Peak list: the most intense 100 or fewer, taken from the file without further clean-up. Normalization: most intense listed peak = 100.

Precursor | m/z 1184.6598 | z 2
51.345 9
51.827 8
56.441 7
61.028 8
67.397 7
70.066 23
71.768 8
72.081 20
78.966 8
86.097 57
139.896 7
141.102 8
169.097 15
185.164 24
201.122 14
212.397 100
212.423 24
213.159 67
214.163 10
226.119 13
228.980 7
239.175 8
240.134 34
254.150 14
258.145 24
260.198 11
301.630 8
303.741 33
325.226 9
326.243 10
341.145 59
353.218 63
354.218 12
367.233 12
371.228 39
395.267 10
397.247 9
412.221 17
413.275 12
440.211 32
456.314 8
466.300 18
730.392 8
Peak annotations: imm. P 70.07, imm. V 72.08, imm. L/I 86.10, a2 185.16, b2 213.16, b2 isotope 214.16, int(PAG) 226.12, int(APA) 240.13, y2 260.20, b3 326.24, int(PAGD) 341.15, b4-H2O 395.27, int(VPTV) 397.25, b4 413.28, int(PAGDV) 440.21, b5-H2O 466.30
Top candidate: VLISAPAGDVPTVVYGVNQDILK, tentative

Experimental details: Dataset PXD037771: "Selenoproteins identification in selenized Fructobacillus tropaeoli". The biological source of the sample is Fructobacillus tropaeoli. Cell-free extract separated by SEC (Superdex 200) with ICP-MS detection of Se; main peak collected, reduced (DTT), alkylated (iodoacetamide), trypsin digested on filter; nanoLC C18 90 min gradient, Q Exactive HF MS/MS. Recorded for this sample: strain: CRL 2034; material: cell-free extract; medium: MRSf; time: 24 h growth; extract: size-exclusion chromatography selenium peak fraction, trypsin digest. Peptides were generated by digestion with trypsin. Acquisition: HCD on Q Exactive HF.